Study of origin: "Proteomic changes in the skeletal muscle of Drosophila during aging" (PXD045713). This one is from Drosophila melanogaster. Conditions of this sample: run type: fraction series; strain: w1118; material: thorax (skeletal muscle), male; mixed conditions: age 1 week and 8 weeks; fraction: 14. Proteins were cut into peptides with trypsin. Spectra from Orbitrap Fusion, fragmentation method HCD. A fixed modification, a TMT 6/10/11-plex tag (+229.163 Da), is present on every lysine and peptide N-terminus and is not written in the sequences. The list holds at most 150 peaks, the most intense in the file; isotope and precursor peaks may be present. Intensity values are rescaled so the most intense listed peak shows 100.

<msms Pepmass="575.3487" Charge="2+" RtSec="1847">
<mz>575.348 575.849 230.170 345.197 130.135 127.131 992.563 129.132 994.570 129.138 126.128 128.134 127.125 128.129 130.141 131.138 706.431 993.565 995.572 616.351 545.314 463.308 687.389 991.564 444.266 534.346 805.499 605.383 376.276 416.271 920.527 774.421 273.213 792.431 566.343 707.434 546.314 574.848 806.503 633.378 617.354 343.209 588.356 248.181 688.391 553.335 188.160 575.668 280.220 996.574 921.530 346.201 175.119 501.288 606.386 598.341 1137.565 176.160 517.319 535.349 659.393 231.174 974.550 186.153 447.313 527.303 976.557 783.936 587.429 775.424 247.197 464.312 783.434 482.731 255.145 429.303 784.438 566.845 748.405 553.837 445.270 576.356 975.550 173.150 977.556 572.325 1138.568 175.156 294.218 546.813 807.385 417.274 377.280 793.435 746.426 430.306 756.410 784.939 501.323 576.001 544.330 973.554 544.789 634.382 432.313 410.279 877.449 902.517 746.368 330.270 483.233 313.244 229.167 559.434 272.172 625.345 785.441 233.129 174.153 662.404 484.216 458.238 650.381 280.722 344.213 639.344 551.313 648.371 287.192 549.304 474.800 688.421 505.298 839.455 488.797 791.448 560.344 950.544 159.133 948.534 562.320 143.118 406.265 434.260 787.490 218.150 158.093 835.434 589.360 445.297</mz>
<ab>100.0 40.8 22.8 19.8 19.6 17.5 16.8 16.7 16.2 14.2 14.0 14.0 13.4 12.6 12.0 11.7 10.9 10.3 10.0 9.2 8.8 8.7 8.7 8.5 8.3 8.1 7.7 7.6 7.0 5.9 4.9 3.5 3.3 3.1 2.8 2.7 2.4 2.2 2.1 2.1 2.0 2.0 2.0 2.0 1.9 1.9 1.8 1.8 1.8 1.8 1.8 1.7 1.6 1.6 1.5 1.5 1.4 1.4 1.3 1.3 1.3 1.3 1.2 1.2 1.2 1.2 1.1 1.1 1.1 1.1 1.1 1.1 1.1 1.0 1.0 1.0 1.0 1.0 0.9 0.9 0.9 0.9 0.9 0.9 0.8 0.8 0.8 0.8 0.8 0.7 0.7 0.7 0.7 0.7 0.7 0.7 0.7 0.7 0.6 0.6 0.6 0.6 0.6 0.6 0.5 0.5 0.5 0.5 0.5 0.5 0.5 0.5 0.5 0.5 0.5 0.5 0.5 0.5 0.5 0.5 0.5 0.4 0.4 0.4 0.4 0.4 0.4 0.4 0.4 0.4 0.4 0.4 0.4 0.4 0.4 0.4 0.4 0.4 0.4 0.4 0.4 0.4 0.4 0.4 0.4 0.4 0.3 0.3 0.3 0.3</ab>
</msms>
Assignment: DVTAASK 99%
PTMs: only the fixed ones
Precursor error: +1.9 ppm
Share of listed intensity explained: 76%
Backbone bonds with an ion: 6 of 6
Protein match: Short stop, isoform H (shot, A1Z9J3)
Observed mass: 1148.683 Da
Order not fixed by the main ion series: none
What each peak is: 126.128 -> tag reporter; 127.125 -> tag reporter; 127.131 -> tag reporter; 128.129 -> tag reporter; 128.134 -> tag reporter; 129.132 -> tag reporter; 129.138 -> tag reporter; 130.135 -> tag reporter; 130.141 -> tag reporter; 131.138 -> tag reporter; 230.170 -> tag ion; 231.174 -> tag ion isotope; 345.197 -> b(1); 346.201 -> b(1) isotope; 376.276 -> y(1); 377.280 -> y(1) isotope; 416.271 -> a(2); 417.274 -> a(2) isotope; 444.266 -> b(2); 445.270 -> b(2) isotope; 445.297 -> y(2)-H2O; 463.308 -> y(2); 464.312 -> y(2) isotope; 517.319 -> a(3); 527.303 -> b(3)-H2O; 534.346 -> y(3); 535.349 -> y(3) isotope; 545.314 -> b(3); 546.314 -> b(3) isotope; 566.343 -> p-H2O(2+); 566.845 -> p-H2O(2+) isotope; 575.348 -> p(2+); 575.849 -> p(2+) isotope; 576.356 -> p(2+) 2nd isotope; 588.356 -> y(4)-NH3; 589.360 -> y(4)-NH3 isotope; 598.341 -> b(4)-H2O; 605.383 -> y(4); 606.386 -> y(4) isotope; 616.351 -> b(4); 617.354 -> b(4) isotope; 659.393 -> a(5); 687.389 -> b(5); 688.391 -> b(5) isotope; 688.421 -> y(5)-H2O; 706.431 -> y(5); 707.434 -> y(5) isotope; 746.426 -> a(6); 756.410 -> b(6)-H2O; 774.421 -> b(6); 775.424 -> b(6) isotope; 787.490 -> y(6)-H2O; 805.499 -> y(6); 806.503 -> y(6) isotope